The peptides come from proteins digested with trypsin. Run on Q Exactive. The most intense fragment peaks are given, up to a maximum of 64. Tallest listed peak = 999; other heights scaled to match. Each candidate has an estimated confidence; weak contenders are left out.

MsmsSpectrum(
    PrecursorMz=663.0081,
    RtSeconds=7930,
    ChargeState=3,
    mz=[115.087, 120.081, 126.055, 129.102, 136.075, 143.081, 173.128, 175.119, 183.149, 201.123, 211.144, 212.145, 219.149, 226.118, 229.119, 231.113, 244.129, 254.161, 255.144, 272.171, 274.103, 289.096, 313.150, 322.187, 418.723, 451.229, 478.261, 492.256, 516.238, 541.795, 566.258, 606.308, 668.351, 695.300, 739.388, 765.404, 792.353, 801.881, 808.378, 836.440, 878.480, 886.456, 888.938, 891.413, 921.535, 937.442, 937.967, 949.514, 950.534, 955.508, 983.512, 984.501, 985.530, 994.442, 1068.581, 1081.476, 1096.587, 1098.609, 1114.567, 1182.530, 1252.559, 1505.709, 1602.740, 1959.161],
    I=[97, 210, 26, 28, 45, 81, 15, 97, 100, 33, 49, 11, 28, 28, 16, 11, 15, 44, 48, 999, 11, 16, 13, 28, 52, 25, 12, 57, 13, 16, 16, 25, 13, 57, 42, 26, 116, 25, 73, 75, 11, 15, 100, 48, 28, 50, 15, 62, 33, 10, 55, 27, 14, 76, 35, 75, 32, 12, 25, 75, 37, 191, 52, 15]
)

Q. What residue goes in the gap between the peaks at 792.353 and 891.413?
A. The difference is 99.060, which corresponds to valine (V), residue mass 99.068.

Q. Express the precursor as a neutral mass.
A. Computed: 1986.002 Da. Method: (m/z − 1.00728) × 3.

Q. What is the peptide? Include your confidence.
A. IPPRPPGYAFVEFEDPR
Confidence: 99%
Next best: none

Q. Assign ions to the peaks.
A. [(272.171, "y2"), (120.081, "F immonium"), (1505.709, "y13-H2O"), (792.353, "y6"), (888.938, "y15 2+"), (183.149, "a2"), (175.119, "y1"), (949.514, "b9"), (211.144, "b2"), (891.413, "y7"), (255.144, "y2-NH3"), (136.075, "Y immonium"), (254.161, "y2-H2O"), (201.123, "internal-VE-CO"), (1096.587, "b10"), (229.119, "internal-VE"), (668.351, "internal-PRPPGY"), (516.238, "y4"), (878.480, "b8"), (212.145, "b2 isotope")]

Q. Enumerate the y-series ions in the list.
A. y1, y2, y4, y6, y7 and y15.

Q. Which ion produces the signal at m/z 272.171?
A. What appears at m/z 272.171 is y2, namely the last 2 residues (PR), charge 1+.